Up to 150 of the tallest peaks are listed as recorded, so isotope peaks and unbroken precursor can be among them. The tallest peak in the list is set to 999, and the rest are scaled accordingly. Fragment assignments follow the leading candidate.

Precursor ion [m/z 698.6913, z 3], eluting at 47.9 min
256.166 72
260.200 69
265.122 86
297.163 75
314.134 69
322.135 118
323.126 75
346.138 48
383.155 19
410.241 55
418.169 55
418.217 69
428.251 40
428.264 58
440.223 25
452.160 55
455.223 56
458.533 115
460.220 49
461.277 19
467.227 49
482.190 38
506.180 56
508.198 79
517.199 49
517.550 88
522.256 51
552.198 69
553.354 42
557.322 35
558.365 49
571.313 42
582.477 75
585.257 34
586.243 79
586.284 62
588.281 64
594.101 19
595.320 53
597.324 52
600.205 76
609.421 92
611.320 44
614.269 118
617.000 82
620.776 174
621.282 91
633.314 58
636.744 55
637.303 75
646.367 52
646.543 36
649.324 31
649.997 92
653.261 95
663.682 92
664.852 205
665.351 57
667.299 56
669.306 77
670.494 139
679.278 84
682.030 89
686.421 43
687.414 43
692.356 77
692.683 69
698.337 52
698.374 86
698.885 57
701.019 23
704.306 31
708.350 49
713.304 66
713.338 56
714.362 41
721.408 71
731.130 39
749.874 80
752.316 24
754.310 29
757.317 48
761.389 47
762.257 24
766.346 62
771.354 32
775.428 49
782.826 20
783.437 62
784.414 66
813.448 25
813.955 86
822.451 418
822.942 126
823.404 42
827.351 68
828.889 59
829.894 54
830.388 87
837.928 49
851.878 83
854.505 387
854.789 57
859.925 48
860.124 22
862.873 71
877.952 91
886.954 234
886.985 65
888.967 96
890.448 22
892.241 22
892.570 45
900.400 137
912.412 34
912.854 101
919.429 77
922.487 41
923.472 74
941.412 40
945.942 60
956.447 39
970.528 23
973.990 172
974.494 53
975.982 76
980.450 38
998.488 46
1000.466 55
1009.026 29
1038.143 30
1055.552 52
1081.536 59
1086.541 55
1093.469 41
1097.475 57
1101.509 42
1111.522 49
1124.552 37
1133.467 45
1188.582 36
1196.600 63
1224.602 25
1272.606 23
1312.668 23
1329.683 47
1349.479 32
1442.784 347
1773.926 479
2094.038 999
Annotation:
260.20: y2
558.37: y5
686.42: y6
854.51: y8
664.85: y12^2+
721.41: y13^2+
822.45: y15^2+
886.95: y16^2+
973.99: y17^2+
653.26: b5
766.35: b6
620.78: b10^2+
669.31: b11^2+
813.45: y15-H2O^2+
877.95: y16-H2O^2+
2094.04: p
595.32: PAQGQL internal
621.28: b10^2+ isotope
665.35: y12^2+ isotope
974.49: y17^2+ isotope
Proposed peptides:
1. FC[Propionamide]ETTIGC[Propionamide]KDPAQGQLLK	99%
Modifications: propionamide on C2 and propionamide on C8
Elemental formula: C90H148N24O29S2
Error: +11.2 ppm
Intensity explained: 30%
Bonds covered: 10 of 17
Protein: Glycerol-3-phosphate dehydrogenase [NAD(+)], cytoplasmic (GPD1, P21695)
Neutral mass: 2093.052 Da
Order not fixed by the main ion series: G7-D10, G14-L16, L17-K18

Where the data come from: Sample origin: Homo sapiens. Cortex homogenised, sarkosyl-insoluble fraction isolated by ultracentrifugation, FASP trypsin digestion with acrylamide alkylation, C18 desalting; nanoElute C18 90 min gradient on timsTOF Pro in DDA-PASEF mode. Conditions of this sample: material: cerebral cortex; clinical group: Alzheimer disease; extract: sarkosyl-insoluble fraction. Enzyme: trypsin. Acquisition was done on timsTOF Pro.